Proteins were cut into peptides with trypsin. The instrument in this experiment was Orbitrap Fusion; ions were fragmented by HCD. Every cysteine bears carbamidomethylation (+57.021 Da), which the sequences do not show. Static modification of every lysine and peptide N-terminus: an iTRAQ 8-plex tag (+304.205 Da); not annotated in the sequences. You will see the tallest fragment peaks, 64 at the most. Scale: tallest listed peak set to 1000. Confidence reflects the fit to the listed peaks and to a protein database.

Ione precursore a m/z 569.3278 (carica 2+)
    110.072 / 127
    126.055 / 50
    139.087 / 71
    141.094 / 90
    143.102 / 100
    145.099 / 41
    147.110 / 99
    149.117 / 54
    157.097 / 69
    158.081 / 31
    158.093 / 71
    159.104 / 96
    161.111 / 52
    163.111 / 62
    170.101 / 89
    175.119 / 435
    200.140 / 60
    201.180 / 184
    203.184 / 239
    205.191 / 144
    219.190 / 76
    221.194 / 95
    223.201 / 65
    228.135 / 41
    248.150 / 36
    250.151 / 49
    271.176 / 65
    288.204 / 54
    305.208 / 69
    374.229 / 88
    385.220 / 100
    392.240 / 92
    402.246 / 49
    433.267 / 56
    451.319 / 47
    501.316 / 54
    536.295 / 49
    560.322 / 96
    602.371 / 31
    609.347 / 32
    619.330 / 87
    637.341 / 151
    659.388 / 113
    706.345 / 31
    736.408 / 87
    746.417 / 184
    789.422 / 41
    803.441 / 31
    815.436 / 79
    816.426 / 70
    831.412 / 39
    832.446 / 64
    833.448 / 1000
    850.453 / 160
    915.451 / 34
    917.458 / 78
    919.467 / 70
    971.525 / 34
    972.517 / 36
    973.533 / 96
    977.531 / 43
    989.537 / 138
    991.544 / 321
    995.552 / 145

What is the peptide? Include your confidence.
{"SSGTVNIR": "99%"}

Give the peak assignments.
| m/z | ion |
|---|---|
| 175.119 | y1 |
| 746.417 | y7 |
| 850.453 | b6 |
| 637.341 | b4 |
| 659.388 | y6 |
| 385.220 | y3-NH3 |
| 560.322 | p-H2O^2 |
| 392.240 | b1 |
| 736.408 | b5 |
| 619.330 | b4-H2O |
| 158.093 | y1-NH3 |
| 271.176 | y2-NH3 |
| 832.446 | b6-H2O |
| 288.204 | y2 |
| 501.316 | y4 |
| 402.246 | y3 |
| 536.295 | b3 |
| 609.347 | a4 |
| 602.371 | y5 |

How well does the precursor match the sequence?
The calculated m/z equals 569.3301; accordingly, the error equals -4.0 ppm.